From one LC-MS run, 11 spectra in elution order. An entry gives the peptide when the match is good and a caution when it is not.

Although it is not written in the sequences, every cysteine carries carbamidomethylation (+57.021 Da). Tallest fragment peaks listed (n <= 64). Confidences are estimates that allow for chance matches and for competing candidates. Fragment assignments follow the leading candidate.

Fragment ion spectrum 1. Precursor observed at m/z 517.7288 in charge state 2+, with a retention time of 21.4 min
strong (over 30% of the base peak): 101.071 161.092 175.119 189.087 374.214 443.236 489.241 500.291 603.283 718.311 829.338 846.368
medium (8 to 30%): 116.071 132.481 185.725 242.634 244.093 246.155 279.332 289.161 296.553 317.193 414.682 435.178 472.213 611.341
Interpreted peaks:
- 175.119: y1
- 246.155: y2
- 317.193: y3
- 374.214: y4
- 489.241: y5
- 603.283: y6
- 718.311: y7
- 846.368: y8
- 189.087: b2
- 472.213: y5-NH3
- 829.338: y8-NH3
- 414.682: y8-H2O++
- 161.092: a2
- 244.093: internal QD
- 101.071: Q immonium
Peptide: TSQDNN[+0.9840]GAAR 0.99
Bond coverage: 8 of 9 | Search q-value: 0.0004

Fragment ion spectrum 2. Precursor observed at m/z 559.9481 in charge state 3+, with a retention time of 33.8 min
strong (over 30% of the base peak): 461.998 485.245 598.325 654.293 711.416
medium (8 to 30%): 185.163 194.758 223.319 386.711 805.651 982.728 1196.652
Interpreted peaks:
- 654.293: y5
- 485.245: b4
- 598.325: b5
- 711.416: b6
Peptide: RAEQLLAQNPCYSK 0.90
Bond coverage: 4 of 13 | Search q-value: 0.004

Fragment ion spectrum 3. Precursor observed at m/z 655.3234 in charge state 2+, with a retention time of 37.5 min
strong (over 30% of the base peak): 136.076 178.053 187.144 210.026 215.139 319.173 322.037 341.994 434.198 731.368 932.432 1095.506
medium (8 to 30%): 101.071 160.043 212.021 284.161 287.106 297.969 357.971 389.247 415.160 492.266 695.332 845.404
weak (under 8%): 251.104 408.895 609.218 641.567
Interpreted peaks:
- 319.173: y3
- 434.198: y4
- 731.368: y7
- 845.404: y8
- 1095.506: y10
- 215.139: b2
- 187.144: a2
- 251.104: internal YS
- 136.076: Y immonium
Peptide: TLYSNPSIN[+0.9840]GSR 0.99
Bond coverage: 5 of 11 | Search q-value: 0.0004

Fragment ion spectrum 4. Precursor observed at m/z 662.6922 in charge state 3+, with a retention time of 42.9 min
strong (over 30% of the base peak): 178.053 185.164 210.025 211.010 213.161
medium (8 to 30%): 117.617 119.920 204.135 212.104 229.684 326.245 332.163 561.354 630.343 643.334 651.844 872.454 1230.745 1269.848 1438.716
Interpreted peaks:
- 204.135: y2
- 213.161: b2
- 326.245: b3
- 185.164: a2
- 332.163: internal PAY
Peptide: LVLVDGSPAYVATHTTRGK picked at isotope +1 0.25; else anything else 0.75

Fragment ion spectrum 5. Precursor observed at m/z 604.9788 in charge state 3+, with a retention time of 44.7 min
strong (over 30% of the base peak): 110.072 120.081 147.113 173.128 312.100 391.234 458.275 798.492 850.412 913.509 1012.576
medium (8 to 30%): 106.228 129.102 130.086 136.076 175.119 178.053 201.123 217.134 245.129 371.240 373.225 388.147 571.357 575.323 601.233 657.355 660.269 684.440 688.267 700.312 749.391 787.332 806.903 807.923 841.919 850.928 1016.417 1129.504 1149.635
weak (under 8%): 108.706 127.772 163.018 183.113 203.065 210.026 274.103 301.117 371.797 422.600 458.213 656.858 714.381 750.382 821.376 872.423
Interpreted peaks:
- 175.119: y1
- 371.240: y3
- 458.275: y4
- 571.357: y5
- 684.440: y6
- 798.492: y7
- 913.509: y8
- 1012.576: y9
- 1149.635: y10
- 575.323: y10++
- 656.858: y11++
- 749.391: y13++
- 806.903: y14++
- 850.412: y15++
- 201.123: b2
- 1129.504: b10
- 391.234: y7-NH3++
- 841.919: y15-NH3++
- 183.113: b2-H2O
- 173.128: a2
- 203.065: internal SD
- 274.103: internal SDA
- 301.117: internal DAN
- 388.147: internal SDAN
- 110.072: H immonium
- 136.076: Y immonium
- 657.355: y11++ isotope
Peptide: LSDANYHVN[+0.9840]NLLSPVR 0.95; else LSDANYHVNN[+0.9840]LLSPVR 0.05
Bond coverage: 13 of 15 | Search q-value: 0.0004

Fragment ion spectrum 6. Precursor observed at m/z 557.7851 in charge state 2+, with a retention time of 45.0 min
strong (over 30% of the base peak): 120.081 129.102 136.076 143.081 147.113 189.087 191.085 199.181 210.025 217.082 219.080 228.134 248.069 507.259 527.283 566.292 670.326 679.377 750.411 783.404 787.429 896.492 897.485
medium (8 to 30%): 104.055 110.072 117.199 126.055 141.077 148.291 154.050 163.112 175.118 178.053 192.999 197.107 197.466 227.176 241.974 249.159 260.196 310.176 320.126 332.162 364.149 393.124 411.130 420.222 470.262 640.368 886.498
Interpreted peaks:
- 147.113: y1
- 260.196: y2
- 420.222: y3
- 507.259: y4
- 670.326: y5
- 783.404: y6
- 896.492: y7
- 219.080: b2
- 332.162: b3
- 129.102: y1-H2O
- 191.085: a2
- 393.124: internal YSC-H2O
- 411.130: internal YSC
- 104.055: M immonium
- 136.076: Y immonium
Peptide: SMIIYSCLK 0.99
Bond coverage: 7 of 8 | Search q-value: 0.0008 | Protein match: Signal transducer and activator of transcription 1-alpha/beta (STAT1, P42224) | Position in protein: 102-110

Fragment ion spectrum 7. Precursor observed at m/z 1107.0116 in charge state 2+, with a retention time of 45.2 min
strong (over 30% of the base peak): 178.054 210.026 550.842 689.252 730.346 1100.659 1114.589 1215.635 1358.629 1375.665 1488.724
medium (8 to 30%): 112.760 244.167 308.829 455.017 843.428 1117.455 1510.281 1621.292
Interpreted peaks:
- 244.167: y2
- 730.346: y7
- 843.428: y8
- 1114.589: y11
- 1215.635: y12
- 1375.665: y13
- 1488.724: y14
- 1358.629: y13-NH3
Peptide: SSADGGSYICTGTLLNNGNSPK 0.90
Bond coverage: 7 of 21 | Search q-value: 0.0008

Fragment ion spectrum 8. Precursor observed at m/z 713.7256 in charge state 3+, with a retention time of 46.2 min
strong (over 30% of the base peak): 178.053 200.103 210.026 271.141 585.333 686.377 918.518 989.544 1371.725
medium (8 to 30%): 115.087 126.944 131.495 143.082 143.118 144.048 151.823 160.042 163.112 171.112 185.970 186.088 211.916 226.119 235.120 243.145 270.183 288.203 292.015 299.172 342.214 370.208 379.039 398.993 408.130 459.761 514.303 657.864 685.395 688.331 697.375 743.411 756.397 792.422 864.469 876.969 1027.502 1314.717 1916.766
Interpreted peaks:
- 288.203: y2
- 514.303: y4
- 585.333: y5
- 918.518: y8
- 459.761: y8++
- 989.544: y9
- 1314.717: y12
- 657.864: y12++
- 1371.725: y13
- 686.377: y13++
- 143.082: b2
- 200.103: b3
- 271.141: b4
- 370.208: b5
- 115.087: a2
- 243.145: a4
- 342.214: a5
- 143.118: internal AV-CO
- 171.112: internal AV
- 235.120: internal PH
- 270.183: internal VGL
- 299.172: internal AGAV
Peptide: AAGAVGLARGPDLAPHVAPELR picked at isotope +1 0.90
Bond coverage: 11 of 21 | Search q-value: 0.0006

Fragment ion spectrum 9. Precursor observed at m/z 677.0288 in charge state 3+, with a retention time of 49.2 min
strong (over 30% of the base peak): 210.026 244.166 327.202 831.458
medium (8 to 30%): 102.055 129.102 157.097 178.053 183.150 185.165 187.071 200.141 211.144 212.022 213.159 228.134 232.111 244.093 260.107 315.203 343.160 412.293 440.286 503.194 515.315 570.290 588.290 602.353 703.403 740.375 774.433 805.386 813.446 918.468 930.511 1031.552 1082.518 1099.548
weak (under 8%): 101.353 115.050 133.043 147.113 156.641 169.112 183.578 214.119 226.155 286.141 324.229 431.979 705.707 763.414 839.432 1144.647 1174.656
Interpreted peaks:
- 147.113: y1
- 244.166: y2
- 315.203: y3
- 515.315: y5
- 602.353: y6
- 703.403: y7
- 774.433: y8
- 831.458: y9
- 930.511: y10
- 213.159: b2
- 1099.548: b10
- 129.102: y1-H2O
- 226.155: y2-H2O
- 813.446: y9-H2O
- 740.375: b6-NH3
- 839.432: b7-NH3
- 1082.518: b10-NH3
- 185.165: a2
- 115.050: internal GG
- 157.097: internal VG
- 187.071: internal GE
- 214.119: internal VGG
- 228.134: internal VGA
- 232.111: internal CV-CO
- 244.093: internal GGE
- 260.107: internal CV
- 286.141: internal GEV
- 343.160: internal VGGE
- 102.055: E immonium
- 133.043: C(cam) immonium
Peptide: IVN[+0.9840]LRCVGGEVGATSSLAPK 0.90
Bond coverage: 10 of 19

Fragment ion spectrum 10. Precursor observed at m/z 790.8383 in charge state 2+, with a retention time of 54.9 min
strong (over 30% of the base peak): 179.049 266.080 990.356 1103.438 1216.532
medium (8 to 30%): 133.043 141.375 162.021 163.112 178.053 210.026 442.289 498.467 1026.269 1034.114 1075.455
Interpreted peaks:
- 179.049: y1
- 266.080: y2
- 990.356: b8
- 1103.438: b9
- 1216.532: b10
- 1075.455: a9
- 133.043: C(cam) immonium
Peptide: DMTQFDHDIIVSC 0.90
Bond coverage: 5 of 12 | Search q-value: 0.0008

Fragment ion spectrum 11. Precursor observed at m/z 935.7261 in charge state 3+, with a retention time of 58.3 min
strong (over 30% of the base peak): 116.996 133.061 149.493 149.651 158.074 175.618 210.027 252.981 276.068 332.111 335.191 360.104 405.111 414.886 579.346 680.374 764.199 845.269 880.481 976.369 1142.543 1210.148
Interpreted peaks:
- 335.191: y3
- 680.374: y6
- 880.481: y8
- 1142.543: y10
- 276.068: b2
- 405.111: b3
- 764.199: b6
- 976.369: b8
- 845.269: b7-H2O
- 332.111: internal DSE
- 360.104: internal EDD
Peptide: DCEDDEVLDSEDLQDM[+15.9949]SLMTLSTK 0.90
Bond coverage: 8 of 23 | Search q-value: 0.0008 | Protein match: Protein-arginine deiminase type-4 (PADI4, Q9UM07) | Position in protein: 165-188

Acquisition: Digest: trypsin. Acquisition details: instrument Q Exactive, fragmentation HCD.